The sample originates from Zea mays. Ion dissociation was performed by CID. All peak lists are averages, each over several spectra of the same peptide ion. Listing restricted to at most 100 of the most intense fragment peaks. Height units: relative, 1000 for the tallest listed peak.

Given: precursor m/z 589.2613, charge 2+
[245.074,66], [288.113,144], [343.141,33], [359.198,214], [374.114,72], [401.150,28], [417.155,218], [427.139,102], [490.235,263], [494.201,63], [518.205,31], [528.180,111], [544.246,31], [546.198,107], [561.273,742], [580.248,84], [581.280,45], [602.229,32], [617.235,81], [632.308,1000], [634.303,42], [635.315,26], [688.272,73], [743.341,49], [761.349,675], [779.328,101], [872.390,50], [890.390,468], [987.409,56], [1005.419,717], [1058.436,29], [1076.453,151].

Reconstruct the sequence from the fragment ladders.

With a charge of 2+, the precursor at m/z 589.2613 amounts to 1176.508 Da as a neutral molecule.

y-ion series, C-terminus onward, starting at 19.018 (water plus a proton):
y ion 359.198: +340.180 = an unresolved gap
y ion 490.235: +131.037 = M
y ion 561.273: +71.038 = A
y ion 632.308: +71.035 = A
y ion 761.349: +129.041 = E
y ion 890.390: +129.041 = E
y ion 1005.419: +115.029 = D
y ion 1076.453: +71.034 = A
What remains between the final y ion and the whole peptide (MH+)? 101.06 = T

b series read N-terminus first; origin at a proton (1.007):
b ion 288.113: +287.106 = an unresolved gap
b ion 417.155: +129.042 = E
b ion 546.198: +129.043 = E
b ion 617.235: +71.037 = A
b ion 688.272: +71.037 = A

Reading, N- to C-terminus: TADEEAAM<gap 340.180> (unresolved stretches are given as masses).

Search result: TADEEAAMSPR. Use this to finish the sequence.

- SPR: calculated 340.186, observed 340.180
Calculated mass 1176.508 Da; observed 1176.508 Da.

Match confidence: almost certain
Assignments: {"245.074": "int(DE)", "288.113": "b3", "359.198": "y3", "374.114": "int(DEE)", "417.155": "b4", "490.235": "y4", "494.201": "y9-H2O++", "518.205": "a5", "528.180": "b5-H2O", "544.246": "y5-NH3", "546.198": "b5", "561.273": "y5", "580.248": "prec-H2O++", "617.235": "b6", "632.308": "y6", "688.272": "b7", "743.341": "y7-H2O", "761.349": "y7", "890.390": "y8", "987.409": "y9-H2O", "1005.419": "y9", "1058.436": "y10-H2O", "1076.453": "y10"}